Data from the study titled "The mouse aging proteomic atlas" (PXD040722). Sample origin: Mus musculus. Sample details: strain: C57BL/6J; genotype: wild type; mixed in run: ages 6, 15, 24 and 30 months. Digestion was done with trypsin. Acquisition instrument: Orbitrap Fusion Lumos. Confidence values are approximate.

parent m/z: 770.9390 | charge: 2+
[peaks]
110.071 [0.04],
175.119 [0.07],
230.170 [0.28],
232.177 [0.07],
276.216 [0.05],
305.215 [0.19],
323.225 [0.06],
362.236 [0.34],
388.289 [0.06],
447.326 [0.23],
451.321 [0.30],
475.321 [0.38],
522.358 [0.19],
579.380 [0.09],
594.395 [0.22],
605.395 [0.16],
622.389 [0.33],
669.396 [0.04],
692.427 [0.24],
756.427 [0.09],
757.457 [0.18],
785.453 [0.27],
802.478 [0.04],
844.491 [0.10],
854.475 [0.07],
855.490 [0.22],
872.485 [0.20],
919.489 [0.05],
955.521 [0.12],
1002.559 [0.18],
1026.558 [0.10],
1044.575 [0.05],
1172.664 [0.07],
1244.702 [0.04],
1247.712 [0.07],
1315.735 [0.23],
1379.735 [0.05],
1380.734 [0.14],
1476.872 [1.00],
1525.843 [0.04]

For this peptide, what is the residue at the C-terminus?
K, that is, lysine.

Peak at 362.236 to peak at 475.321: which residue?
The distance between the peaks is 113.085, which fits the residue mass of leucine or isoleucine (L/I), 113.084.

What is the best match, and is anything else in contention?
[TMTpro]-GIFYSM[Oxidation]AK[TMTpro] (99%)

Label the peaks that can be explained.
451.321 = y1+ | 522.358 = y2+ | 669.396 = y3+ | 756.427 = y4+ | 919.489 = y5+ | 362.236 = b1+ | 475.321 = b2+ | 622.389 = b3+ | 785.453 = b4+ | 872.485 = b5+ | 605.395 = y3-CH4SO+ | 692.427 = y4-CH4SO+ | 855.490 = y5-CH4SO+ | 1002.559 = y6-CH4SO+ | 854.475 = b5-H2O+ | 955.521 = b6-CH4SO+ | 1026.558 = b7-CH4SO+ | 447.326 = a2+ | 594.395 = a3+ | 757.457 = a4+ | 844.491 = a5+ | 305.215 = cleaved tag